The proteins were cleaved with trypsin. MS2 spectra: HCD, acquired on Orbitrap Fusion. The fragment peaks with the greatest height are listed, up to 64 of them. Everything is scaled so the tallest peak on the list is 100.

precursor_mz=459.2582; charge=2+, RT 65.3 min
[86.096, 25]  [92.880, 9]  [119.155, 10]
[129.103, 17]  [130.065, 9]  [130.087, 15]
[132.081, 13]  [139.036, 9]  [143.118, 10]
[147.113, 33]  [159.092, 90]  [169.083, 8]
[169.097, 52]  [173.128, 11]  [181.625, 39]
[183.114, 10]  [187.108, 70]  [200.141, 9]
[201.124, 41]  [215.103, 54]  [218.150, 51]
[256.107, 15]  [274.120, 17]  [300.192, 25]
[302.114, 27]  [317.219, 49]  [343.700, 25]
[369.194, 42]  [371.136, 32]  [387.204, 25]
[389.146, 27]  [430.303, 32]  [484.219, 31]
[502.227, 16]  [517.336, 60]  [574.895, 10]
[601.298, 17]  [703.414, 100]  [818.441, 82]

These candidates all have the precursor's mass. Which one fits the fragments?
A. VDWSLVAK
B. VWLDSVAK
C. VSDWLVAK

A (VDWSLVAK).

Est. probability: 99%
Matched peaks:
| m/z | ion |
|---|---|
| 86.10 | L/I immonium |
| 129.10 | y1-H2O |
| 130.09 | y1-NH3 |
| 147.11 | y1 |
| 159.09 | W immonium |
| 187.11 | a2 |
| 200.14 | y2-H2O |
| 201.12 | y2-NH3 |
| 215.10 | b2 |
| 218.15 | y2 |
| 256.11 | internal WS-H2O |
| 274.12 | internal WS |
| 300.19 | y3-NH3 |
| 302.11 | internal DW |
| 317.22 | y3 |
| 343.70 | y6-NH3 2+ |
| 369.19 | internal WSL-H2O |
| 371.14 | internal DWS-H2O |
| 387.20 | internal WSL |
| 389.15 | internal DWS |
| 430.30 | y4 |
| 502.23 | internal DWSL |
| 517.34 | y5 |
| 601.30 | b5 |
| 703.41 | y6 |
| 818.44 | y7 |